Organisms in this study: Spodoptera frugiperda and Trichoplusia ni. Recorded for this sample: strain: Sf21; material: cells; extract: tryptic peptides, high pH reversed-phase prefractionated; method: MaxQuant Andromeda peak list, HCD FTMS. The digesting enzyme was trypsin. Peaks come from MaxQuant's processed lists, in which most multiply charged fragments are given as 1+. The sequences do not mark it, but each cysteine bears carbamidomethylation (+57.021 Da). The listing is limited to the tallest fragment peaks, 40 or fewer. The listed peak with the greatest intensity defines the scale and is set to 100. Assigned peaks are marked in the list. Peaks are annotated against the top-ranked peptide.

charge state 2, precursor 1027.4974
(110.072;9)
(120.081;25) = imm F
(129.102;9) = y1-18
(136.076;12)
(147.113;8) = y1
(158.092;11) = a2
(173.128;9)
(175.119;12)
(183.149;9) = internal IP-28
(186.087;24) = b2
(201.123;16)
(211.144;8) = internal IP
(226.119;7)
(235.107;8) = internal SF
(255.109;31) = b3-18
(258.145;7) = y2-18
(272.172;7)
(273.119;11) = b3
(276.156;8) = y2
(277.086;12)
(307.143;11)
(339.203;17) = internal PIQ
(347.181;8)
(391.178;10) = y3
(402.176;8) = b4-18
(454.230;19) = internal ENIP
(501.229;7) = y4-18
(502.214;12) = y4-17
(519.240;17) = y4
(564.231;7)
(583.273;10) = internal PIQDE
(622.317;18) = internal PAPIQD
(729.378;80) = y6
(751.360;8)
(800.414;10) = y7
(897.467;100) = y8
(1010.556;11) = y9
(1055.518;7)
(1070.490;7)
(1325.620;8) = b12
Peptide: NASFSFFENIPAPIQDEK
Posterior probability: 99%
Modified residues: none
Calculated mass: 2052.9793 Da
Precursor error: +0.5 ppm
Intensity explained: 79%
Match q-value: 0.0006
Residues whose order the peaks leave open: N1-A2, F4-N9, P13-I14